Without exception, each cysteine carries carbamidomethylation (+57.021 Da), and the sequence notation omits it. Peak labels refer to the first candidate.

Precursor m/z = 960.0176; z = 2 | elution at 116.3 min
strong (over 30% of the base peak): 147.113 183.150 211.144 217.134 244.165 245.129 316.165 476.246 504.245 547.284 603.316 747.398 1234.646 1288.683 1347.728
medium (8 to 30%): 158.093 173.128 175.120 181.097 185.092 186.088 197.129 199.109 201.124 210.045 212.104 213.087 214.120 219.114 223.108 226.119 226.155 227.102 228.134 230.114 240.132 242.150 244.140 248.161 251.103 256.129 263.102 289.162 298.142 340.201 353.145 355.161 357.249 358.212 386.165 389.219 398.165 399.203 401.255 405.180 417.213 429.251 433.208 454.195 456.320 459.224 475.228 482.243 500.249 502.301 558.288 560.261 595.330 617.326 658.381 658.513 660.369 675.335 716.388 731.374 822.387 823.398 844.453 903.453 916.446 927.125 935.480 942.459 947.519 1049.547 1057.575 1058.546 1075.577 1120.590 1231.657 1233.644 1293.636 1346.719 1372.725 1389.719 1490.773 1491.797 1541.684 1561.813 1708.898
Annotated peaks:
147.11  y(1)
183.15  a(2)
211.14  b(2)
214.12  GGV internal
248.16  y(2)
316.17  PFA internal
340.20  b(3)-H2O
358.21  b(3)
401.26  a(4)
417.21  PFAT internal
429.25  b(4)
459.22  y(4)-NH3
476.25  y(4)
547.28  y(5)
660.37  y(6)
747.40  y(7)
844.45  b(9)
947.52  y(9)
1057.58  y(10)-H2O
1058.55  y(10)-NH3
1075.58  y(10)
1231.66  y(12)
1288.68  y(13)
1372.73  b(14)
1389.72  y(14)
1490.77  y(15)
1561.81  y(16)
1708.90  y(17)
Candidate: LPFATTGGVQTVSIANNTK
Reliability: 99%
Next best: -
Modified residues: none
Elemental formula: C84H139N23O28
Calculated monoisotopic mass: 1918.0160 Da
Intensity explained: 39%
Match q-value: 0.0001
Protein: Major sperm protein (CELE_F21H7.5, O45386)
Species: Caenorhabditis elegans
Residues whose order the peaks leave open: L1-P2, G8-V9, T11-V12

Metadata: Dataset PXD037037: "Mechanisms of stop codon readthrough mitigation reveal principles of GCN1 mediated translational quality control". Species listed for the study: Caenorhabditis elegans and Homo sapiens. The protease here was trypsin. Instrument: Q Exactive HF; fragmentation: HCD.